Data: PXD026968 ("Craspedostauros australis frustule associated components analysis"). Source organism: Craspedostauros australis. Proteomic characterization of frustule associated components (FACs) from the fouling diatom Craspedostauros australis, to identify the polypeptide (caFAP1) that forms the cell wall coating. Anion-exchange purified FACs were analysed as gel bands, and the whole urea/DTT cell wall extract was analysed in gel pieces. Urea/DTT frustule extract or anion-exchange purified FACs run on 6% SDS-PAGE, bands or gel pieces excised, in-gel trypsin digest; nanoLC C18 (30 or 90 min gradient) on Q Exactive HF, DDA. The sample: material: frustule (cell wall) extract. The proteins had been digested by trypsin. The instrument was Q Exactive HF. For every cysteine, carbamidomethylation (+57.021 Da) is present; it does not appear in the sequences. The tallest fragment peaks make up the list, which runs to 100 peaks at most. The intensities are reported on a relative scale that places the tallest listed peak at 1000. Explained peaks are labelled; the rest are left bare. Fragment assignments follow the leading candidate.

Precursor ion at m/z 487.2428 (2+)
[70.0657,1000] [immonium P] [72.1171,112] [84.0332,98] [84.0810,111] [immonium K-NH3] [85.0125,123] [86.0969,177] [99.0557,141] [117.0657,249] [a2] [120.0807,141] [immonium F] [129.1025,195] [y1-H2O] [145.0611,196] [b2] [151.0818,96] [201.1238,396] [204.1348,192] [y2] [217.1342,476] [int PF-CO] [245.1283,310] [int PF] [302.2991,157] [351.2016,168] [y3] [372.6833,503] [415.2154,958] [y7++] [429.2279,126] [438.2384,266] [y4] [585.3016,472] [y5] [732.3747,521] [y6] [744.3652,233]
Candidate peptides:
1. GSPFFSFGK (prob. 0.99)
PTMs: none; Precursor error: +0.5 ppm; Share of listed intensity explained: 71%; Cleavages seen: 6 of 8; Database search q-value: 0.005; Neutral mass: 972.471 Da; Order taken from the database: G1-S2, G8-K9